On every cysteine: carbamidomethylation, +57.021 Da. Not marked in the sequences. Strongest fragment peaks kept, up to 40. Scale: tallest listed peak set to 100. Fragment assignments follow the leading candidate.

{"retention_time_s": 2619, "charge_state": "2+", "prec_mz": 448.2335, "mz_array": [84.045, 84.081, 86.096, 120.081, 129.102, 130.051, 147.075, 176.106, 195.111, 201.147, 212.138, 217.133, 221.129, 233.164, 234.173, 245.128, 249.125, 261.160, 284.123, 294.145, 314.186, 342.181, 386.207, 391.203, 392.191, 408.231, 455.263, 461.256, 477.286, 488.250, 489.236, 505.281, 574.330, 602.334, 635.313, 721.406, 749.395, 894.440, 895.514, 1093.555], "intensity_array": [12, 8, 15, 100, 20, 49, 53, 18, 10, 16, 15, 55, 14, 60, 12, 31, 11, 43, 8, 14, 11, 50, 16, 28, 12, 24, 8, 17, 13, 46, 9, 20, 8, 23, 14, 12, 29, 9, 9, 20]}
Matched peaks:
* 147.075 = y1
* 294.145 = y2
* 391.203 = y3
* 488.250 = y4
* 635.313 = y5
* 261.160 = b2
* 408.231 = b3
* 505.281 = b4
* 602.334 = b5
* 749.395 = b6
* 130.051 = y1-NH3
* 233.164 = a2
* 477.286 = a4
* 721.406 = a6
* 195.111 = PP internal
* 217.133 = FP-CO internal
* 245.128 = FP internal
* 342.181 = FPP internal
* 455.263 = IFPP internal
* 84.045 = imm(Q-NH3)
* 86.096 = imm(L/I)
* 120.081 = imm(F)
Top candidate: FIFPPFQ (98%)
Mods: none
Elemental formula: C48H62N8O9
Calculated monoisotopic mass: 894.4640 Da
Precursor mass error: -12.9 ppm
Cleavages seen: 5 of 6
Measured neutral mass: 894.452 Da
Order not fixed by the main ion series: F1-I2

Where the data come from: Taxonomy: Schistosoma haematobium. Conditions of this sample: run type: fraction series; strain: Egyptian strain; extract: OFFGEL fraction, trypsin digest; fraction: 9. The sample was digested using trypsin. The experiment used TripleTOF 5600 as its mass spectrometer.